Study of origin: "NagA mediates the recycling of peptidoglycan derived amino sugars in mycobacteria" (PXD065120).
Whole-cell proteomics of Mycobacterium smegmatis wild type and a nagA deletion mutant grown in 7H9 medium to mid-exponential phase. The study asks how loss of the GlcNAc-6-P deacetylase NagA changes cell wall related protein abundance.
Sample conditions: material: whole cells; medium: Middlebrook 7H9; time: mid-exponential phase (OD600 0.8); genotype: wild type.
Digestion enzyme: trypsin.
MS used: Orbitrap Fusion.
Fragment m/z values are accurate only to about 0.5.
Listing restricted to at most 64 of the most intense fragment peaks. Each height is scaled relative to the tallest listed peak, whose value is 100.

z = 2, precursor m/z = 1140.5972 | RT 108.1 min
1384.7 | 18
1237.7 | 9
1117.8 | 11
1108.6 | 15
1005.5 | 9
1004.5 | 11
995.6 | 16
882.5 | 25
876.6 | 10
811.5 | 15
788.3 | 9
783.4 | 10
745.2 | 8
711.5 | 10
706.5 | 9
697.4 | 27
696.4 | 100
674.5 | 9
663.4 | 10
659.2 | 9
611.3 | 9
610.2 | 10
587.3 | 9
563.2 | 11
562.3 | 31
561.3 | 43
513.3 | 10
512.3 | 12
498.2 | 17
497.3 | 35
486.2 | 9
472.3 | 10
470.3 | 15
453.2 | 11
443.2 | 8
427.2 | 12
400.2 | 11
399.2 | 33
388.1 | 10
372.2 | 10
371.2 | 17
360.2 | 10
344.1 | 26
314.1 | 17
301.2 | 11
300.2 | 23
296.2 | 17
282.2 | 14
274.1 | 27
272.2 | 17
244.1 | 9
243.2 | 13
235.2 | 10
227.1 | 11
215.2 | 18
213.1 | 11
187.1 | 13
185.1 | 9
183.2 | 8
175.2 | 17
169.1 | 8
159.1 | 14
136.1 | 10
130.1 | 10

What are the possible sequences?
EIAAPSDVIFELIADPAQQPR, probability 99%

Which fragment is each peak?
mz,ion
175.2,y1
215.2,a2
243.2,b2
272.2,y2
296.2,b3-H2O
314.1,b3
696.4,y6
697.4,y6 isotope
783.4,b8
811.5,y7
882.5,y8
995.6,y9
1108.6,y10
1237.7,y11
1384.7,y12

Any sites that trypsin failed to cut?
It has none.

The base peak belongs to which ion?
m/z 696.4 is identified as y6, representing the last 6 residues (PAQQPR), charge 1+.

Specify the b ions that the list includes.
b2, b3 and b8.

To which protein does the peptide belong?
Transcriptional regulator, TetR family protein (MSMEG_0859, A0QQS3), residues 202 to 222.